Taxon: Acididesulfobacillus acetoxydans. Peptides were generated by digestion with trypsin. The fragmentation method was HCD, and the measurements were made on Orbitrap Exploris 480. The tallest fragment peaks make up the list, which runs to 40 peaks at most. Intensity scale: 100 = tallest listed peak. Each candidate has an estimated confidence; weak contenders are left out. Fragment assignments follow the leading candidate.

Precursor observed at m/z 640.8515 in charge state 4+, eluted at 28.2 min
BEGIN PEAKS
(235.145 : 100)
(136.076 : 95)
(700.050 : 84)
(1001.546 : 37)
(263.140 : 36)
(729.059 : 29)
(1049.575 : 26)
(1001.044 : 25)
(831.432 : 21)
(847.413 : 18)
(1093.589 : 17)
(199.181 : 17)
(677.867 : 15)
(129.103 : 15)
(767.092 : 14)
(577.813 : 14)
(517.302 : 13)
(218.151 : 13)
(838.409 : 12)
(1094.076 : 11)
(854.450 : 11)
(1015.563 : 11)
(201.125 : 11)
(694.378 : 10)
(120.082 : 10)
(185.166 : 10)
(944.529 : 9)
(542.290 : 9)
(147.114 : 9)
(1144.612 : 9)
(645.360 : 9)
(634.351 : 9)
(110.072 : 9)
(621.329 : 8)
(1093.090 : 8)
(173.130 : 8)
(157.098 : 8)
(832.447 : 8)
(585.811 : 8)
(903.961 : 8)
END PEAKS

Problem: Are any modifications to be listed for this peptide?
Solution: No reportable modification.

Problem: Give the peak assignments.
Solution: 110.072 (imm(H)); 129.103 (y1-18); 136.076 (imm(Y)); 147.114 (y1); 201.125 (y2-17); 218.151 (y2); 235.145 (a2); 263.140 (b2); 517.302 (y5); 645.360 (y6); 700.050 (y19(3+)); 729.059 (y20(3+)); 944.529 (y8); 1001.044 (y18(2+)); 1001.546 (y18(2+)+i); 1015.563 (y9); 1049.575 (y19(2+)); 1093.090 (y20(2+)); 1093.589 (y20(2+)+i); 1144.612 (y10)

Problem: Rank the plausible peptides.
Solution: YVISPPLRPAGHQEALWQGLEAK [99%]